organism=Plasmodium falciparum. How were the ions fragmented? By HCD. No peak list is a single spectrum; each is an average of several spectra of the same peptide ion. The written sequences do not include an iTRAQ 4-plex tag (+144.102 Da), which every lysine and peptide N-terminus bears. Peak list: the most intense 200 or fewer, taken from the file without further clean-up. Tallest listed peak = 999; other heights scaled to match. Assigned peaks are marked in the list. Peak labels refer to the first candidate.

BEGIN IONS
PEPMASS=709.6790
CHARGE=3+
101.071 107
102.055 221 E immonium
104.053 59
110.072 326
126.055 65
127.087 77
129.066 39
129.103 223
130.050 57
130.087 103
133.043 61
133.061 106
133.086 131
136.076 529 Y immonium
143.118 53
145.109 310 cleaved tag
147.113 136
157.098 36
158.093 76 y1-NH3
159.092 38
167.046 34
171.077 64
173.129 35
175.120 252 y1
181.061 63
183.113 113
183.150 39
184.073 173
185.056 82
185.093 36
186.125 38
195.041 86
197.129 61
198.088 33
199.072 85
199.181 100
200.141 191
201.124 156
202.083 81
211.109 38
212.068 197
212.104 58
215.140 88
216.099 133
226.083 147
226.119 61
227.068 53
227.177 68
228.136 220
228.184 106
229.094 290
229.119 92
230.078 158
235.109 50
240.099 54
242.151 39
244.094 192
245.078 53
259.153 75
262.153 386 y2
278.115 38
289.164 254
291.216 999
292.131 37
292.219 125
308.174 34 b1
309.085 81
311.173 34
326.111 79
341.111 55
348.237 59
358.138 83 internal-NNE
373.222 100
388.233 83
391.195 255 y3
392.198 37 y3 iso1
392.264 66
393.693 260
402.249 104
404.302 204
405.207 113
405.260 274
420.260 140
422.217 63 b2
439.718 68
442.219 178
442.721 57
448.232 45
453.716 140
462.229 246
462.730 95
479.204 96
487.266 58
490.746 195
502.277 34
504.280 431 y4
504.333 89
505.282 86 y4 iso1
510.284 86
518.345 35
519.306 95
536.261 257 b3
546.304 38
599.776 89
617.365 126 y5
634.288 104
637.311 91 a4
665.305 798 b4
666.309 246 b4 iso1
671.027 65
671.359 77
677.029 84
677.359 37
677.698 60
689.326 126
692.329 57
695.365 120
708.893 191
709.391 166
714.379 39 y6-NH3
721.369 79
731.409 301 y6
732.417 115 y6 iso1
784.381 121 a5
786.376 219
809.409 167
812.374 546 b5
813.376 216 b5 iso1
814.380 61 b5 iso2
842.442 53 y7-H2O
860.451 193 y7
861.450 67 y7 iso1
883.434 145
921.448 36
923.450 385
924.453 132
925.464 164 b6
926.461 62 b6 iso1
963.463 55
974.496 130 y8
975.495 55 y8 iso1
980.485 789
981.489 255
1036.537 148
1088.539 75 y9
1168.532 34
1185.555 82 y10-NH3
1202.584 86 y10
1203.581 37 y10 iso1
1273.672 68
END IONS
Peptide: YNNEFLNNNENIIESR - 99%
Chemical formula: C88[13C]3H139N26[15N]O32
Explained intensity: 33%
Backbone bonds with an ion: 15 of 15
Stretches of unproven order: none